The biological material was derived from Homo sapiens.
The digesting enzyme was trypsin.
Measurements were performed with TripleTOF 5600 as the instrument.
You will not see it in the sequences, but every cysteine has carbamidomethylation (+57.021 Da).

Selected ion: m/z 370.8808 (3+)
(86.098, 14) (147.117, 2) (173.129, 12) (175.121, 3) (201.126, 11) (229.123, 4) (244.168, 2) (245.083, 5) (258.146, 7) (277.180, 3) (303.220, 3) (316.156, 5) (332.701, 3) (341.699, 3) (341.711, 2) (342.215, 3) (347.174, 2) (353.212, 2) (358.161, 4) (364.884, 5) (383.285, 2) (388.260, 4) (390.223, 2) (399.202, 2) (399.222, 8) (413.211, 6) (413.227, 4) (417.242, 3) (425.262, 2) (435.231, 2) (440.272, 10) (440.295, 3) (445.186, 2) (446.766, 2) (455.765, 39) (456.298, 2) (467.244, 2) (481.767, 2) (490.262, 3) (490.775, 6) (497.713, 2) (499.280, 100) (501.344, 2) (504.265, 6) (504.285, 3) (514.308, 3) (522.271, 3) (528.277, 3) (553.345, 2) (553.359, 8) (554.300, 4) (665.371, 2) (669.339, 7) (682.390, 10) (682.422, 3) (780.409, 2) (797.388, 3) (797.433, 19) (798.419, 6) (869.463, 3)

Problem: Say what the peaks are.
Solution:
303.220	y2 +RK
440.272	y3 +H
553.359	y4 +L
277.180	y4^2
682.390	y5 +E
341.699	y5^2
797.433	y6 +D
399.222	y6^2
455.765	y7^2 +L
499.280	y8^2 +S
201.126	b2 +LS
665.371	y5-NH3
332.701	y5-H2O^2
780.409	y6-NH3
490.262	y8-H2O^2
173.129	a2
364.884	p-H2O^3
358.161	int LDE
86.098	immonium L/I

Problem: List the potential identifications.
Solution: LSLDELHRK
Estimated confidence: high, 99%

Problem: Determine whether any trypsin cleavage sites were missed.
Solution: Missed after R8; count 1.

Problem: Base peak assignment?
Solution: The m/z 499.280 peak is y8^2, meaning the last 8 residues (SLDELHRK), charge 2+.

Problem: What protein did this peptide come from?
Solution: Sodium/potassium-transporting ATPase subunit alpha-1 (ATP1A1, P05023), residues 46 to 54.